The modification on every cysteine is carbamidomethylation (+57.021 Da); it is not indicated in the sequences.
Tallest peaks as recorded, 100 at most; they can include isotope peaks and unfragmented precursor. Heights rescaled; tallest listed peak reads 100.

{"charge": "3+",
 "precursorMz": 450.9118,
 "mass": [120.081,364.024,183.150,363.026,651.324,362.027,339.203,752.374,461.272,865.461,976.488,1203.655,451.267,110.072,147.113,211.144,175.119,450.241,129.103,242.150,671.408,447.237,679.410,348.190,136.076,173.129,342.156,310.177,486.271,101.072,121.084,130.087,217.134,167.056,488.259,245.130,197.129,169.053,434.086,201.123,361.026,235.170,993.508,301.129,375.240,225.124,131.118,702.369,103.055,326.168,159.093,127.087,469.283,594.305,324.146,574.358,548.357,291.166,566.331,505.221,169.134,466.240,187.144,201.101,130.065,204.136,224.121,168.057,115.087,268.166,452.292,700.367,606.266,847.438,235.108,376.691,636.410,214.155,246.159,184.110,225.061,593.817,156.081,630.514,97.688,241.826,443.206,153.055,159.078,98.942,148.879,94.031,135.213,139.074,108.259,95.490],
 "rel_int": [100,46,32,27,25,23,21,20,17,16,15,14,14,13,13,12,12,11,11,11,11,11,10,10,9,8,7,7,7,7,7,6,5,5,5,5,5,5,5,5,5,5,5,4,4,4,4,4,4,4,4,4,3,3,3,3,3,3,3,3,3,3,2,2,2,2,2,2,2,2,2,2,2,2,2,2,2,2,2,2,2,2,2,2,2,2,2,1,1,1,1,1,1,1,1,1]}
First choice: FPLQLTGFHYK - 99%
Modifications: none; Molecular formula: C67H95N15O15; Monoisotopic mass: 1349.7132 Da; Precursor mass error: +0.3 ppm; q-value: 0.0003
Peak annotations:
- immonium F, 120.081
- int PL-CO, 183.150
- y(5)+, 651.324
- int PLQ, 339.203
- y(6)+, 752.374
- y(7)+, 865.461
- y(8)-NH3+, 976.488
- y(10)+, 1203.655
- immonium H, 110.072
- y(1)+, 147.113
- int PL, 211.144
- y(1)-H2O+, 129.103
- int LQ, 242.150
- y(3)+, 447.237
- immonium Y, 136.076
- int GFH, 342.156
- y(2)+, 310.177
- b(4)+, 486.271
- immonium Q, 101.072
- immonium F M+1, 121.084
- y(1)-NH3+, 130.087
- a(2)+, 217.134
- y(8)-H2O++, 488.259
- b(2)+, 245.130
- y(8)+, 993.508
- int HY, 301.129
- y(5)++, 326.168
- y(4)+, 594.305
- int GFHY, 505.221
- y(3)++, 224.121
- y(7)-H2O+, 847.438
- y(6)++, 376.691
- int LQ-CO, 214.155
- int TGFH, 443.206
- int TG, 159.078

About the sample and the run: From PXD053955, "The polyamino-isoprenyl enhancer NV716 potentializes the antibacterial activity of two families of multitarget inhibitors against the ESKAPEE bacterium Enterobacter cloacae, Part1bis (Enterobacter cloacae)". Sample origin: Enterobacter cloacae. The sample: strain: ATCC 23355; material: cell lysate; extract: streptavidin enrichment of click-labelled proteins. Proteins were cut into peptides with trypsin. The experiment used Q Exactive Plus as its mass spectrometer. Peaks come from MaxQuant's processed lists, in which most multiply charged fragments are given as 1+.